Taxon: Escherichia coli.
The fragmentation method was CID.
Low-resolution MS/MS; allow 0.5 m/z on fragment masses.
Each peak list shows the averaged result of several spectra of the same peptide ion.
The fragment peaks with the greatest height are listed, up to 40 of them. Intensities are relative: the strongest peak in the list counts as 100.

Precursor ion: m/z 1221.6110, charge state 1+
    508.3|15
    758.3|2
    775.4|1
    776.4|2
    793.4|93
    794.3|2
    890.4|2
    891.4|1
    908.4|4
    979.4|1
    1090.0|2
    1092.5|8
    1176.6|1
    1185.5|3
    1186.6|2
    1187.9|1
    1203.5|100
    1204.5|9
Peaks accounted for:
- y4, 508.3
- y7-NH3, 776.4
- y7, 793.4
- y7+i, 794.3
- y8, 908.4
- y10, 1092.5
- parent-H2O, 1203.5
Best candidate: ELADGVEGYLR [0.99]
Elemental formula: C53H84N14O19
Calculated mass: 1220.6037 Da
From protein: Small ribosomal subunit protein bS1 (rpsA, P0AG67)
Position in protein: 469-479
Species: Escherichia coli
Residues the ladder does not order: L2-A3, G5-E7, G8-R11